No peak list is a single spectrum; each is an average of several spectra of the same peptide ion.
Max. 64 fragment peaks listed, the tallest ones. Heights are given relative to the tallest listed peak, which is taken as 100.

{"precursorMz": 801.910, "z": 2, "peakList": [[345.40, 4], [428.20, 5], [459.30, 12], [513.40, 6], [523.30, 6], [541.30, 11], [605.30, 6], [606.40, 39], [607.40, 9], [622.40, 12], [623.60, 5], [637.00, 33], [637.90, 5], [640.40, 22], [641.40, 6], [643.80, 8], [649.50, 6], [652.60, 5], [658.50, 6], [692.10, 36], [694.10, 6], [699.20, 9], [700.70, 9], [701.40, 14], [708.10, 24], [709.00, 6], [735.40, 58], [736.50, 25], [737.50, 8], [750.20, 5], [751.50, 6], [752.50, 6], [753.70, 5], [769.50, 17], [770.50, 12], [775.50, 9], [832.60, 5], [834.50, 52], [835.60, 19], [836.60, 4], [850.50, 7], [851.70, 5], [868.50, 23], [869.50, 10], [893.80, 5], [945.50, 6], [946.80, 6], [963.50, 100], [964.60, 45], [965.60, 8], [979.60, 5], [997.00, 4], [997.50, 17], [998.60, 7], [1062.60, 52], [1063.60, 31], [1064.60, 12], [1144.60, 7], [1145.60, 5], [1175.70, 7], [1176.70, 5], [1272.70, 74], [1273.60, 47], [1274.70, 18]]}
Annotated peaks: y3 +RGL at 345.40 | y4 +N at 459.30 | y5 +F at 606.40 | y6 +E at 735.40 | y7 +V at 834.50 | y8 +E at 963.50 | y9 +V at 1062.60 | y10 +I at 1175.70 | y11 +P at 1272.70 | y11²⁺ at 637.00 | b4 at 428.20 | b5 +I at 541.30 | b6 +V at 640.40 | b7 +E at 769.50 | b8 +V at 868.50 | b9 +E at 997.50 | b10 +F at 1144.60 | b12²⁺ +NR at 708.10 | y8-H2O at 945.50 | y12-H2O²⁺ at 692.10 | b5-H2O at 523.30 | b6-H2O at 622.40 | b7-H2O at 751.50 | b8-H2O at 850.50 | b9-H2O at 979.60 | a5 at 513.40 | y5+i at 607.40 | b6-H2O+i at 623.60 | b6+i at 641.40 | y6+i at 736.50 | y7+i at 835.60 | b8+i at 869.50 | y8+i at 964.60 | b9+i at 998.60 | y9+i at 1063.60 | b10+i at 1145.60 | y10+i at 1176.70 | y11+i at 1273.60
Call: SDQPIVEVEFNRGL - confident
Calculated mass: 1601.8049 Da
Backbone bonds with an ion: 10 of 13
Protein's organism: Schizosaccharomyces pombe

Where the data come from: The sample was obtained from Schizosaccharomyces pombe. Which fragmentation method? CID. Fragment m/z values are accurate only to about 0.5.